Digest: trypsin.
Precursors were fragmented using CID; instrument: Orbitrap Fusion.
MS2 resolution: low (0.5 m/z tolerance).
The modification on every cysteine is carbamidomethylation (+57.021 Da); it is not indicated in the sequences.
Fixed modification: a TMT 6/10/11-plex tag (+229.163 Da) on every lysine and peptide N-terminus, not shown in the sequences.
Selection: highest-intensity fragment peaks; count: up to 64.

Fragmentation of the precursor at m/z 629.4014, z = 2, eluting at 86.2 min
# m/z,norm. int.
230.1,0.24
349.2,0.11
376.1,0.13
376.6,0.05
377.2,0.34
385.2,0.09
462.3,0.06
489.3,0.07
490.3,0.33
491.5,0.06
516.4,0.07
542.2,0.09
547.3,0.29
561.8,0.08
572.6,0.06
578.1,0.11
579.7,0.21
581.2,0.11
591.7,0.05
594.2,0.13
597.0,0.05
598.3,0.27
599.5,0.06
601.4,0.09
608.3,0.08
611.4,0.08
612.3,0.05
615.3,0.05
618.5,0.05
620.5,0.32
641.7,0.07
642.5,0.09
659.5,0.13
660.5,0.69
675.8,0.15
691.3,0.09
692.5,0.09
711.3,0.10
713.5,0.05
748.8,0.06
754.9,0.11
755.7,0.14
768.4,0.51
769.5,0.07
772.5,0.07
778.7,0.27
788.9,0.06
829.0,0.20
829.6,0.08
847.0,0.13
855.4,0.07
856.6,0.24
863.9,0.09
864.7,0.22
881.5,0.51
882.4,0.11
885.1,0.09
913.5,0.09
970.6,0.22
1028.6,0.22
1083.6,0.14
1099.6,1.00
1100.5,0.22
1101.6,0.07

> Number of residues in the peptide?
The peptide is 10 residues long.

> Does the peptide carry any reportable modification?
No, nothing to report.

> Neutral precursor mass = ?
1256.788 Da; that is (m/z − 1.00728) times 2.

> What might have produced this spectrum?
FLGLPVGGIR 99%

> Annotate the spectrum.
660.5  b4
881.5  y9
768.4  y8
377.2  b1
490.3  b2
620.5  prec-H2O++
547.3  b3
598.3  y6
856.6  b6
970.6  b8
1083.6  b9
882.4  y9 isotope
349.2  a1
711.3  y7
385.2  y4-NH3 or y8++
913.5  b7
769.5  y8 isotope
462.3  a2
491.5  b2 isotope
599.5  y6 isotope

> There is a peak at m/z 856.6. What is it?
Peak at m/z 856.6, assigned b6: the first 6 residues (FLGLPV), charge 1+.

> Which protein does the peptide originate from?
Formate-dependent phosphoribosylglycinamide formyltransferase (purT, Q8XCJ9), residues 307 to 316.

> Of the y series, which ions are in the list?
y6, y7, y8 and y9.

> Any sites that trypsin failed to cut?
None were missed.